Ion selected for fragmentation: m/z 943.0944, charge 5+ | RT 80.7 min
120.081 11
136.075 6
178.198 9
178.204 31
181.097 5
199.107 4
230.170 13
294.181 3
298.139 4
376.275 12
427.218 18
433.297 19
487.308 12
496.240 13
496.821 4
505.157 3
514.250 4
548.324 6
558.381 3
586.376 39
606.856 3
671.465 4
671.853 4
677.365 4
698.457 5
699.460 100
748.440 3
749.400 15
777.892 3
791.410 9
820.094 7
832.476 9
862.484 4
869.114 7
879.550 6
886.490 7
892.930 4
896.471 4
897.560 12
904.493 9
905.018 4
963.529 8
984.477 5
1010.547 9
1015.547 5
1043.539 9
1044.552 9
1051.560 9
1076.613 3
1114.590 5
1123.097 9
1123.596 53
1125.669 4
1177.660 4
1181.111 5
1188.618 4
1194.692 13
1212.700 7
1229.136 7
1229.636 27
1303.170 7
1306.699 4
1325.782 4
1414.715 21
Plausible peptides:
- [TMT6plex]-GTVVIPTLDSLLFDNYEFPDPETFK[TMT6plex]PEHFLNEN[Deamidated]GK[TMT6plex] - confident, 99%
Mods: a TMT 6/10/11-plex tag on the N-terminus, a TMT 6/10/11-plex tag on K25, deamidation on N33 and a TMT 6/10/11-plex tag on K35
Calculated monoisotopic mass: 4710.4354 Da
Error: +0.1 ppm
Intensity explained: 75%
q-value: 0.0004
Source protein: Cytochrome P450 2E1 (Cyp2e1, Q05421)
Species: Mus musculus
Identified fragments:
376.275,y1
433.297,y2
548.324,y3
677.365,y4
791.410,y5
904.493,y6
1051.560,y7
1188.618,y8
1414.715,y10
886.490,y11++
1010.547,y13++
1123.596,y15++
749.400,y15+++
1181.111,y16++
1229.636,y17++
820.094,y17+++
1303.170,y18++
869.114,y18+++
487.308,b3
586.376,b4
699.460,b5
897.560,b7
1125.669,b9
1212.700,b10
1325.782,b11
1114.590,y15-H2O++
879.550,b7-H2O
1194.692,b10-H2O
558.381,a4
671.465,a5
181.097,internal PT-H2O
199.107,internal PT
427.218,internal PTLD
514.250,internal PTLDS
832.476,internal PETFK[TMT6plex]
120.081,immonium F
136.075,immonium Y
230.170,whole tag

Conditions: Sample organism: Mus musculus. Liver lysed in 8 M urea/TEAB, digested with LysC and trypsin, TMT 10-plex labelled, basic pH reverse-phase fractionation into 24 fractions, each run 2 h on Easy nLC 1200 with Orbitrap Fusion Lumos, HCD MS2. Sample details: run type: fraction series; material: liver; genotype: Hlcs floxed; time: 24 h fasted; tmt mix: eGFP-injected control and iCre-injected Hlcs liver knockout; fraction: 9. The digestion used trypsin. The instrument was Orbitrap Fusion Lumos, and the fragmentation method was HCD.